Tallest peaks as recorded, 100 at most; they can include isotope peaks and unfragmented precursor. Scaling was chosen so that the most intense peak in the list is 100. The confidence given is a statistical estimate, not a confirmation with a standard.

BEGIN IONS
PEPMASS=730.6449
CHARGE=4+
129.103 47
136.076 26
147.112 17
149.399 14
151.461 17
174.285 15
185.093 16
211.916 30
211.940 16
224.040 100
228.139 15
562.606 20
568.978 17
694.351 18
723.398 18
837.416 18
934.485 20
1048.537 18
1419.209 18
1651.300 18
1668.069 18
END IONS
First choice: EAHAVVSPVDGVVQTVGIINPNQTFTVK
Reliability: low, 60%
Neutral mass: 2918.550 Da
Peak assignments:
147.112 → y1
723.398 → y6
934.485 → y8
1048.537 → y9
694.351 → b7
129.103 → y1-H2O

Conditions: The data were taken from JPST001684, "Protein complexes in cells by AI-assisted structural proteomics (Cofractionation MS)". The sample analysed here came from Bacillus subtilis subsp. subtilis str. 168. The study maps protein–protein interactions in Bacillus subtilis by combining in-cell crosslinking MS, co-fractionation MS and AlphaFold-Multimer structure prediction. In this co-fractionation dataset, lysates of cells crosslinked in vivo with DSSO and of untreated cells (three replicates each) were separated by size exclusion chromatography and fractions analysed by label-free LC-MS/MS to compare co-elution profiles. Sample conditions: strain: 168. Digestion enzyme: trypsin. MS instrument: Q Exactive.